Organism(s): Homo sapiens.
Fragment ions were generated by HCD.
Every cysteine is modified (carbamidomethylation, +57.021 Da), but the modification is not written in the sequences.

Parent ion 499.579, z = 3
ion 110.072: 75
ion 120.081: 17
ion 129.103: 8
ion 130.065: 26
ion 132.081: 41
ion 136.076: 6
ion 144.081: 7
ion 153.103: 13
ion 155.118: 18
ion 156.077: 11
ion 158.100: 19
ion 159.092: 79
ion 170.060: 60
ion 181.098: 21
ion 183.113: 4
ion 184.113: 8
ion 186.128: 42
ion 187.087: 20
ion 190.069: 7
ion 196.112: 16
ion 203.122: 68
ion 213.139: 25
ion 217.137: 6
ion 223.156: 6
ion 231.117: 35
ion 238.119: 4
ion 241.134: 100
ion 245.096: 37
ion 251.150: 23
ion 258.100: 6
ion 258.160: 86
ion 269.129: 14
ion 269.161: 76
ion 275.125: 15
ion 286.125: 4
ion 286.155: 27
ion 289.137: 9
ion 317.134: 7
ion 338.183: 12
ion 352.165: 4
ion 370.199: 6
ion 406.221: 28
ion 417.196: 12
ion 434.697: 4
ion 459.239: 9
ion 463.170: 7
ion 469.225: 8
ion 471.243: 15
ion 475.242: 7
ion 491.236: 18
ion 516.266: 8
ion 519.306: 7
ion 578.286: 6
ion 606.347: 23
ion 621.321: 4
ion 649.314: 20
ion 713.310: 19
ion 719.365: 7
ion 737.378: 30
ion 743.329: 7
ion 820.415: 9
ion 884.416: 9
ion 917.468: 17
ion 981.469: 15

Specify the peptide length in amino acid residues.
12 residues in total.

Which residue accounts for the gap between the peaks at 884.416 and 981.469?
Observed difference: 97.053. Matching residue: proline (P). Residue mass: 97.053.

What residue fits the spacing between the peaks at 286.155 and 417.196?
gap=131.041; residue=methionine (M); residue mass=131.040

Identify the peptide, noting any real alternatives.
1. WVMVPM[+15.9949]MSLHHL (confidence 99%)

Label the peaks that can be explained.
y2 at 269.161; y3 at 406.221; y4 at 519.306; y6 at 737.378; y7 at 884.416; y8 at 981.469; y8++ at 491.236; b2 at 286.155; b3 at 417.196; b4 at 516.266; y2-H2O at 251.150; y6-H2O at 719.365; y7-CH4SO at 820.415; y8-CH4SO at 917.468; y8-CH4SO++ at 459.239; a2 at 258.160; int(SLH) at 338.183; int(PM[+15.9949]MS) at 463.170; int(MSLH) at 469.225; int(SLHH) at 475.242; int(PM[+15.9949]MSLH) at 713.310; imm H at 110.072; imm W at 159.092

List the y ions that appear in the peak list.
y2, y3, y4, y6, y7 and y8.

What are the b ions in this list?
b2, b3 and b4.

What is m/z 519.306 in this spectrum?
What appears at m/z 519.306 is y4, namely the last 4 residues (LHHL), charge 1+.

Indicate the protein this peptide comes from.
Alpha-1-antichymotrypsin (SERPINA3, P01011), residues 238 to 249.